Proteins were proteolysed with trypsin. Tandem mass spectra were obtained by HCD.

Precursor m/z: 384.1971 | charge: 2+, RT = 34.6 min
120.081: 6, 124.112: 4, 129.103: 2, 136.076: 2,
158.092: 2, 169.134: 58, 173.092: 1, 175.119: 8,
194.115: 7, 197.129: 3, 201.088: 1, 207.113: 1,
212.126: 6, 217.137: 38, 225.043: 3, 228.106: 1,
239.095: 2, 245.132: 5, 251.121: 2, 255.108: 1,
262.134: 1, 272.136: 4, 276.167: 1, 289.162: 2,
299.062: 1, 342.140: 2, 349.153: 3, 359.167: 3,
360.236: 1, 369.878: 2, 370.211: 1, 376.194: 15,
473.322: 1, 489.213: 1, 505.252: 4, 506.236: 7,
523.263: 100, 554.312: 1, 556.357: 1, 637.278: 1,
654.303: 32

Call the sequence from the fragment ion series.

The precursor m/z of 384.1971 at charge 2+ translates to a neutral mass of 766.380 Da.

Stepping through the y ions from the C-terminus, beginning from water plus a proton (19.018):
y1 175.119: +156.101 = R
y2 289.162: +114.043 = N
y3 376.194: +87.032 = S
y4 523.263: +147.069 = F
y5 654.303: +131.040 = M
Subtract the last y ion from the whole peptide (MH+): 113.08 = L/I

The peptide assignment is LMFSNR, for which the calculated mass is 766.380 Da. Caveat: nothing in these steps tells L from I.

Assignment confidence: almost certain
Assigned peaks:
120.081: immonium F
158.092: y1-NH3
175.119: y1
217.137: a2
245.132: b2
262.134: y4^2
272.136: y2-NH3
289.162: y2
349.153: internal-FSN
359.167: y3-NH3
376.194: y3
505.252: y4-H2O
506.236: y4-NH3
523.263: y4
637.278: y5-NH3
654.303: y5